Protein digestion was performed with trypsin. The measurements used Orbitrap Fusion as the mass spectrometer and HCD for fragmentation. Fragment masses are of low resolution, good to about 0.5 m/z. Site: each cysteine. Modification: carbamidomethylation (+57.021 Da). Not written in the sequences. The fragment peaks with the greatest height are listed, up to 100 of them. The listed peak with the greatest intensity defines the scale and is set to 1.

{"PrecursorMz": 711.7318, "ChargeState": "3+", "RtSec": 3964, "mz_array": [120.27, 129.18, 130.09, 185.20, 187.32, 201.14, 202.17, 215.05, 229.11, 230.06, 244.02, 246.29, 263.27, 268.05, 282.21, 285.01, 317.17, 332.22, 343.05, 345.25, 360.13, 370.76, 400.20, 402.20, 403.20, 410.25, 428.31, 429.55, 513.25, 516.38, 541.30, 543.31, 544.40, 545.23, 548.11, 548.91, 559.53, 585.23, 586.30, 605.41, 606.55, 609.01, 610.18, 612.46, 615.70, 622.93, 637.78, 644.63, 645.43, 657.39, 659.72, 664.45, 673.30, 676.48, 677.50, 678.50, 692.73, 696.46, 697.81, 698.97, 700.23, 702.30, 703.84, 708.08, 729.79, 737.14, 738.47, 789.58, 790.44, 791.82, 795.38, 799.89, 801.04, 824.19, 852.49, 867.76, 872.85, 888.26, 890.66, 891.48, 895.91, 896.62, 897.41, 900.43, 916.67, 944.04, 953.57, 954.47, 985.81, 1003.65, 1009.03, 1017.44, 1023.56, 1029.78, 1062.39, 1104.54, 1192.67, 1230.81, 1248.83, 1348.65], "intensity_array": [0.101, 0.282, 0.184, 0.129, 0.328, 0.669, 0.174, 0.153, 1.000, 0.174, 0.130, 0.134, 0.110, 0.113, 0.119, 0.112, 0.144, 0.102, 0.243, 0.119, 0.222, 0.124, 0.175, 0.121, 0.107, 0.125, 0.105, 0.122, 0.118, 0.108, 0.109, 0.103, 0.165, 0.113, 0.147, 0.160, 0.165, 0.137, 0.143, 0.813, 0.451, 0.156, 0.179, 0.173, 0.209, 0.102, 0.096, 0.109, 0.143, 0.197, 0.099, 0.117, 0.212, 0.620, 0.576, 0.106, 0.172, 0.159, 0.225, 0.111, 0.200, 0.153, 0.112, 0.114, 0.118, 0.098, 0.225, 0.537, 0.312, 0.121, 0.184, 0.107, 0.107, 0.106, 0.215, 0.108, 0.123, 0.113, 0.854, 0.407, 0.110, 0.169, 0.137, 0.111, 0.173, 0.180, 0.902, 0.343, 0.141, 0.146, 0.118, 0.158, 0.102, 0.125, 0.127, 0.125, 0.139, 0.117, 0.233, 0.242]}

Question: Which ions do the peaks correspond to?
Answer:
129.18: y1-H2O
201.14: a2
229.11: b2
246.29: y2
345.25: y3
605.41: y5
676.48: y6
738.47: y14++
789.58: y7
790.44: y7 isotope
852.49: y16++
890.66: y8
891.48: y8 isotope
1003.65: y9
1248.83: y12

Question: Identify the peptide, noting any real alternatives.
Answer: VENSDIKVGSTLTIAPYVVK
Conf.: confident, 99%

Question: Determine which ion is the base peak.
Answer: At m/z 229.11: b2, corresponding to the first 2 residues (VE), charge 1+.

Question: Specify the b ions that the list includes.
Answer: b2.

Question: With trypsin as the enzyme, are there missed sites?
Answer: It contains 1, located after K7.